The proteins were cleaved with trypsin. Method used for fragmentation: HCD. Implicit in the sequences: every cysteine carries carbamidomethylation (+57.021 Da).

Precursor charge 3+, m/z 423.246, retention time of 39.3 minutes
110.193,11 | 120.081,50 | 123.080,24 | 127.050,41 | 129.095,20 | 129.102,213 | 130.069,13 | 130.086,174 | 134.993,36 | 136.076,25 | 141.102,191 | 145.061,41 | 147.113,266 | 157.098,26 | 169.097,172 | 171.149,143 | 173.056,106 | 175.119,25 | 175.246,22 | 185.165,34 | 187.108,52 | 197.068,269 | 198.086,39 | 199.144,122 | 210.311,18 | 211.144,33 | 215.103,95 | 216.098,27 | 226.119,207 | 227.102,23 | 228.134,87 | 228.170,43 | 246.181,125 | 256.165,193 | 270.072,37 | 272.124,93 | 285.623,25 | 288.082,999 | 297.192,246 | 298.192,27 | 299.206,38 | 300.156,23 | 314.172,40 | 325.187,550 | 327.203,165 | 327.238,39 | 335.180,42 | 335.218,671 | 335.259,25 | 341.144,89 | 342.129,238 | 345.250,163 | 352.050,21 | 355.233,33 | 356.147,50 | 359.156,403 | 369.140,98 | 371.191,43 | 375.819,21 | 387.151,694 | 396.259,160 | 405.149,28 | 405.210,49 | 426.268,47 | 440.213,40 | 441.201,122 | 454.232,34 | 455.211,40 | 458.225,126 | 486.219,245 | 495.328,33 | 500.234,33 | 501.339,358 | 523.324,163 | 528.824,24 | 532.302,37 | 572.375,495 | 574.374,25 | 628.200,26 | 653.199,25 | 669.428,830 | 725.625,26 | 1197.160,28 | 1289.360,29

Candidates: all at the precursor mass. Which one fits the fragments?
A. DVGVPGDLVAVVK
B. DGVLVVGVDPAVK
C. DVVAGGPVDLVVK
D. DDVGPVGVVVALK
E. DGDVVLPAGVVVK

E.

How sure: almost certain
Peak labels: 147.11 is y1 | 246.18 is y2 | 345.25 is y3 | 501.34 is y5 | 572.38 is y6 | 669.43 is y7 | 335.22 is y7++ | 173.06 is b2 | 288.08 is b3 | 387.15 is b4 | 486.22 is b5 | 129.10 is y1-H2O | 130.09 is y1-NH3 | 228.17 is y2-H2O | 327.24 is y3-H2O | 270.07 is b3-H2O | 369.14 is b4-H2O | 145.06 is a2 | 359.16 is a4 | 458.23 is a5 | 141.10 is internal PA-CO | 157.10 is internal GV | 169.10 is internal PA | 171.15 is internal VV-CO | 187.11 is internal DV-CO | 199.14 is internal VV | 211.14 is internal LP | 215.10 is internal DV | 226.12 is internal PAG | 228.13 is internal AGV | 256.17 is internal GVV | 272.12 is internal GDV | 314.17 is internal DVV | 325.19 is internal PAGV | 327.20 is internal AGVV | 355.23 is internal GVVV | 371.19 is internal GDVV | 523.32 is internal PAGVVV